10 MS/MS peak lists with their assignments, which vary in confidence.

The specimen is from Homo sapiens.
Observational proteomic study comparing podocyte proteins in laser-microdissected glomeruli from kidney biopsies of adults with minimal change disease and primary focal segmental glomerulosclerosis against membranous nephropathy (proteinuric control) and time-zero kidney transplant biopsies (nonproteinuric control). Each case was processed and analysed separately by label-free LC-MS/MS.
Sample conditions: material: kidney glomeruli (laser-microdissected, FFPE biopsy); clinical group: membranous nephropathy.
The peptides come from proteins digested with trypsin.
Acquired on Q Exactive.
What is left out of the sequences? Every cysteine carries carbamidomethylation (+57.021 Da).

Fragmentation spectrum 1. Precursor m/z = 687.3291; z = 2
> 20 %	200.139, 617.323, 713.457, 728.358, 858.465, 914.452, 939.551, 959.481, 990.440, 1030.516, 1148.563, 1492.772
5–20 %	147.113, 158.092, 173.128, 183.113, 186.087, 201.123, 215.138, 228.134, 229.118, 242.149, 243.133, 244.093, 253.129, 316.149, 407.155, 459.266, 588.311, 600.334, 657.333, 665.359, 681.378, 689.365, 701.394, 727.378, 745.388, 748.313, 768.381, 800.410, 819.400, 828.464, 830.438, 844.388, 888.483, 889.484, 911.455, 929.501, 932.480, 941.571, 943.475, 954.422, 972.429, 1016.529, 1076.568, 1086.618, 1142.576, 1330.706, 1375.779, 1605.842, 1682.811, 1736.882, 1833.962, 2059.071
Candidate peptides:
1. DN[Deamidated]LAEELEGVAGR | 90%
Elemental formula: C56H92N16O24; Calculated mass: 1372.6470 Da; Cleavages seen: 6 of 12; Observed mass: 1372.644 Da
Identified fragments: 158.092 (y(1)-NH3); 316.149 (a(3)); 459.266 (y(5)); 588.311 (y(6)); 701.394 (y(7)); 830.438 (y(8)); 959.481 (y(9)); 1030.516 (y(10))

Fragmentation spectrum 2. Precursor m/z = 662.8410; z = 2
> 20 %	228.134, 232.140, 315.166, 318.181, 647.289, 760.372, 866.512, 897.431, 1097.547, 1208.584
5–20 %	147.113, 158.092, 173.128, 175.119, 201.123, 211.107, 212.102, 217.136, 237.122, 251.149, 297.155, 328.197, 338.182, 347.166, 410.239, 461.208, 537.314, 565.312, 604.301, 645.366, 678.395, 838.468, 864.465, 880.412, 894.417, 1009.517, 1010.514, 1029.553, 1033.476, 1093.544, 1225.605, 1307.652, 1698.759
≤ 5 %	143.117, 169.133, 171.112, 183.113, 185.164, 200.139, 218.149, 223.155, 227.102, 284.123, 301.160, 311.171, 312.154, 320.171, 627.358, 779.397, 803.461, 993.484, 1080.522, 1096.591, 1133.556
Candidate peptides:
1. VQSLHLWNN[Deamidated]GR | 99%
Elemental formula: C58H89N19O17; Calculated mass: 1323.6684 Da; Cleavages seen: 10 of 10; Observed mass: 1323.667 Da
Identified fragments: 158.092 (y(1)-NH3); 173.128 (internal-SL-CO); 175.119 (y(1)); 183.113 (internal-SL-H2O); 200.139 (a(2)); 201.123 (internal-SL); 211.107 (b(2)-NH3); 223.155 (internal-LH-CO); 228.134 (b(2)); 232.140 (y(2)); 251.149 (internal-LH); 297.155 (b(3)-H2O); 315.166 (b(3)); 320.171 (internal-SLH-H2O); 338.182 (internal-SLH); 347.166 (y(3)); 410.239 (b(4)-H2O); 461.208 (y(4)); 537.314 (a(5)); 565.312 (b(5)); 604.301 (y(10)-H2O++); 647.289 (y(5)); 678.395 (b(6)); 760.372 (y(6)); 864.465 (b(7)); 880.412 (y(7)-NH3); 897.431 (y(7)); 993.484 (y(8)-NH3); 1010.514 (y(8)); 1080.522 (y(9)-NH3); 1093.544 (b(9)); 1097.547 (y(9)); 1208.584 (y(10)-NH3); 1225.605 (y(10))

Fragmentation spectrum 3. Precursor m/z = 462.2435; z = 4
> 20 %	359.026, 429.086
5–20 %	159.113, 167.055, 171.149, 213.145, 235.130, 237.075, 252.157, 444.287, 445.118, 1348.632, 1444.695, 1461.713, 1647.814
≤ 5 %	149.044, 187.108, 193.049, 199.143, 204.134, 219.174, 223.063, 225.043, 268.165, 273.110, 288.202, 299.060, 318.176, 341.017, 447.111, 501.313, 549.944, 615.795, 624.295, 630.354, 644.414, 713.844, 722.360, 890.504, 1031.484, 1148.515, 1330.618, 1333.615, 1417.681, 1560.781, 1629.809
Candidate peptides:
1. VVSVLTVLHQDWLNGK and a calcium ion in place of two protons (+37.947 Da), position not fixed by the fragments | 90%
Observed mass: 1844.945 Da
Identified fragments: 171.149 (a(2)); 187.108 (y(2)-NH3); 199.143 (b(2)); 204.134 (y(2)); 268.165 (b(3)-H2O); 318.176 (y(3)); 549.944 (y(14)+++); 624.295 (y(10)++); 722.360 (y(12)-H2O++); 1148.515 (y(9)); 1330.618 (y(11)-H2O); 1348.632 (y(11)); 1444.695 (y(12)-NH3); 1461.713 (y(12)); 1560.781 (y(13)); 1629.809 (y(14)-H2O); 1647.814 (y(14))

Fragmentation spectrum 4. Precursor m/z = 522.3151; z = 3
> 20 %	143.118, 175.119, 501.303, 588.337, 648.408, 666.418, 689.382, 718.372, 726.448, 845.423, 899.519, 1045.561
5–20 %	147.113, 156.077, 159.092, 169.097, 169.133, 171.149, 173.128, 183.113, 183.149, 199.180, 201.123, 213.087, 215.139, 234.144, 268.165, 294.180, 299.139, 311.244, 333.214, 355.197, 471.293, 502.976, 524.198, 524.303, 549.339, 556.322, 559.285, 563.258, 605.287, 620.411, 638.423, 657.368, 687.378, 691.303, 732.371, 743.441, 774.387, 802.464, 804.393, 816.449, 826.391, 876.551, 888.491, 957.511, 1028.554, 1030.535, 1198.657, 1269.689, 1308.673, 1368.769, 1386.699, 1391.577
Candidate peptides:
1. EVVK[Methyl]PVPITSPAVSK | 75%
2. E[Methyl]VVKPVPITSPAVSK | 15%
Observed mass: 1563.923 Da
Identified fragments, taking the likeliest candidate: 147.113 (y(1)); 169.097 (internal-PA); 201.123 (a(2)); 215.139 (internal-IT); 234.144 (y(2)); 268.165 (internal-PAV); 294.180 (internal-PVP); 333.214 (y(3)); 355.197 (internal-SPAV); 501.303 (y(5)); 524.303 (b(10)-NH3++); 549.339 (b(5)-H2O); 588.337 (y(6)); 638.423 (a(6)); 648.408 (b(6)-H2O); 666.418 (b(6)); 689.382 (y(7)); 802.464 (y(8)); 876.551 (b(8)); 899.519 (y(9))

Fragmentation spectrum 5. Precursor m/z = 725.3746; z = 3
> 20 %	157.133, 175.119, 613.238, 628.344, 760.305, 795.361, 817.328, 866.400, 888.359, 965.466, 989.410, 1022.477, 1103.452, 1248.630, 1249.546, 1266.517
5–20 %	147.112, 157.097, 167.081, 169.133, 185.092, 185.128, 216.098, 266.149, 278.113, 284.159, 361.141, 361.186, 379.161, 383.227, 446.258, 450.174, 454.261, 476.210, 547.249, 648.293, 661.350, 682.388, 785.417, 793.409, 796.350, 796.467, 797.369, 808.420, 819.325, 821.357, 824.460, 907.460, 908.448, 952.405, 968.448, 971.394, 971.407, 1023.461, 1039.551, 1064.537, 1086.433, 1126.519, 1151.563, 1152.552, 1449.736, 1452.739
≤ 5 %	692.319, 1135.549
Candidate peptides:
1. LRKDDPVTNLN[Deamidated]NAFEVAEK | 50%
2. LRKDDPVTNLNN[Deamidated]AFEVAEK | 40%
Observed mass: 2173.102 Da
Identified fragments, taking the likeliest candidate: 147.112 (y(1)); 446.258 (y(4)); 628.344 (b(5)); 793.409 (y(7)); 796.467 (a(7)); 824.460 (b(7)); 907.460 (y(8)); 1022.477 (y(9)); 1039.551 (b(9)); 1135.549 (y(10)); 1452.739 (b(13))

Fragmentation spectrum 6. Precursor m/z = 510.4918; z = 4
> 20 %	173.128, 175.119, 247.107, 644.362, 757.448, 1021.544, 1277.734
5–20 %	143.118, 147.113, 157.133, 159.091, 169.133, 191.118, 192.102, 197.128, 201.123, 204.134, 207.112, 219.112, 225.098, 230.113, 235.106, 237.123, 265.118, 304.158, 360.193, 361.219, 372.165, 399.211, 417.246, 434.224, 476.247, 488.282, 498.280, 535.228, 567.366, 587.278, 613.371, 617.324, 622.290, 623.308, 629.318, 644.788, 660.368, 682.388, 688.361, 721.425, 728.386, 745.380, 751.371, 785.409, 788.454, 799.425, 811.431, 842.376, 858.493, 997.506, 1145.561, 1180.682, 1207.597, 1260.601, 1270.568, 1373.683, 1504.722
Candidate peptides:
1. HSFYMLDK[Methyl]HDFQDSVR | 45%
2. HSFYMLDKHD[Methyl]FQDSVR | 35%
Observed mass: 2037.938 Da
Identified fragments, taking the likeliest candidate: 175.119 (y(1)); 225.098 (b(2)); 230.113 (y(4)-NH3++); 361.219 (y(3)); 372.165 (b(3)); 476.247 (y(4)); 535.228 (b(4)); 587.278 (b(9)++); 644.788 (b(10)++); 751.371 (y(6)); 1145.561 (y(9)); 1260.601 (y(10)); 1270.568 (b(10)-H2O); 1373.683 (y(11)); 1504.722 (y(12))

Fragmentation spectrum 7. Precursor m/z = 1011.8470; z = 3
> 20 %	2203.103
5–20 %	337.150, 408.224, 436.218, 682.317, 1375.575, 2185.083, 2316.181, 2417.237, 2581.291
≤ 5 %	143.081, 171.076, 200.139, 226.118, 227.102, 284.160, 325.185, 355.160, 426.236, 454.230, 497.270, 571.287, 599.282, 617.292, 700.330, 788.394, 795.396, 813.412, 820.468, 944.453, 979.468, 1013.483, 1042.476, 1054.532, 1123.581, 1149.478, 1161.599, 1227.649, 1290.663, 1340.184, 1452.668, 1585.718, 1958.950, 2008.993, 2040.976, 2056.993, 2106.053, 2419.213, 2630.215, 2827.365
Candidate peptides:
1. EPQVYTLPPSQEEMTK[Methyl]NQVSLTCLVK | 25%
2. EPQVYTLPPSQE[Methyl]EMTKNQVSLTCLVK | 5%
3. EPQVYTLPPSQEE[Methyl]MTKNQVSLTCLVK | 5%
Observed mass: 3032.519 Da
Identified fragments, taking the likeliest candidate: 226.118 (internal-PQ); 227.102 (b(2)); 325.185 (internal-PQV); 337.150 (b(3)-H2O); 355.160 (b(3)); 426.236 (a(4)); 436.218 (b(4)-H2O); 454.230 (b(4)); 599.282 (b(5)-H2O); 617.292 (b(5)); 700.330 (b(6)-H2O); 813.412 (b(7)-H2O); 820.468 (y(7)); 1290.663 (y(22)++); 1340.184 (y(23)++); 2008.993 (y(17)); 2106.053 (y(18)); 2185.083 (y(19)-H2O); 2203.103 (y(19)); 2316.181 (y(20)); 2417.237 (y(21))

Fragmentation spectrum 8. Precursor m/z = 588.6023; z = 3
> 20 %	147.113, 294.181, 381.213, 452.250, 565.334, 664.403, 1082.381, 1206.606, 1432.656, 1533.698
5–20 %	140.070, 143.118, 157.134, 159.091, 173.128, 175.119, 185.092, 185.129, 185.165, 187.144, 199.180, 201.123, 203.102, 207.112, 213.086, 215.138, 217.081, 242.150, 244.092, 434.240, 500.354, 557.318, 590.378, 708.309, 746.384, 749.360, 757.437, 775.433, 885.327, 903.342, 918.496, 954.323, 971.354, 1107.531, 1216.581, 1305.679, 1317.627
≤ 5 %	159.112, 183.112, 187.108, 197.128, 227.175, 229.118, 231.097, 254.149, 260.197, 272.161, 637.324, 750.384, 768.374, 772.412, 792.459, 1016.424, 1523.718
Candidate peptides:
1. ETTDTDTADQVIASFK and a sodium ion in place of a proton (+21.982 Da), position not fixed by the fragments | 90%
Observed mass: 1762.785 Da
Identified fragments: 147.113 (y(1)); 157.134 (internal-IA-CO); 185.129 (internal-IA); 203.102 (a(2)); 213.086 (b(2)-H2O); 217.081 (internal-TD); 231.097 (b(2)); 254.149 (internal-IAS-H2O); 272.161 (internal-IAS); 294.181 (y(2)); 381.213 (y(3)); 434.240 (y(4)-H2O); 452.250 (y(4)); 565.334 (y(5)); 664.403 (y(6)); 775.433 (y(7)-NH3); 792.459 (y(7)); 954.323 (b(9)-H2O); 1082.381 (b(10)-H2O); 1216.581 (y(11)); 1317.627 (y(12)); 1432.656 (y(13)); 1533.698 (y(14))

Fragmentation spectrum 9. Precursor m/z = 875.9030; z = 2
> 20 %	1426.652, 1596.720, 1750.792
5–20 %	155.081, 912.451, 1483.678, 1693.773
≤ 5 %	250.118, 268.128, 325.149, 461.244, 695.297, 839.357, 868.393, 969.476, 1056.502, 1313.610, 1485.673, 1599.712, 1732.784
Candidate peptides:
1. GPP[Oxidation]GP[Oxidation]P[Oxidation]GSSGP[Oxidation]P[Oxidation]GPAGATGR | 20%
2. GPP[Oxidation]GP[Oxidation]P[Oxidation]GSSGPP[Oxidation]GP[Oxidation]AGATGR | 20%
Observed mass: 1749.791 Da
Identified fragments, taking the likeliest candidate: 155.081 (b(2)); 250.118 (b(3)-H2O); 268.128 (b(3)); 325.149 (b(4)); 461.244 (y(5)); 695.297 (b(8)); 839.357 (b(10)); 912.451 (y(10)); 969.476 (y(11)); 1056.502 (y(12)); 1313.610 (y(15)); 1426.652 (y(16)); 1483.678 (y(17)); 1596.720 (y(18)); 1693.773 (y(19)); 1750.792 (precursor)

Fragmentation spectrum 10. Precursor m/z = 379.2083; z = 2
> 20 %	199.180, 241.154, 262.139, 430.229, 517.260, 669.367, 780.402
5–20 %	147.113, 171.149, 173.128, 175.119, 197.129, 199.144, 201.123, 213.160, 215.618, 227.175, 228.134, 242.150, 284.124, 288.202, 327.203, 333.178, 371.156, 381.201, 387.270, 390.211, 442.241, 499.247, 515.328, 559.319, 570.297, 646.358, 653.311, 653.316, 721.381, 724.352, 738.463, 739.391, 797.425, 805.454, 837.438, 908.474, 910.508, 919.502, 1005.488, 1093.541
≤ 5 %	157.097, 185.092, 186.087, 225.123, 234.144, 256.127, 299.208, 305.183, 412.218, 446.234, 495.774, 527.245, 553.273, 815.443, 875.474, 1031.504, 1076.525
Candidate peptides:
1. [Formyl]-VLSPADK | 80%
Observed mass: 756.402 Da
Identified fragments: 147.113 (y(1)); 213.160 (a(2)); 215.618 (y(4)++); 241.154 (b(2)); 256.127 (internal-SPA); 262.139 (y(2)); 284.124 (internal-PAD); 333.178 (y(3)); 371.156 (internal-SPAD); 412.218 (y(4)-H2O); 430.229 (y(4)); 499.247 (y(5)-H2O); 517.260 (y(5))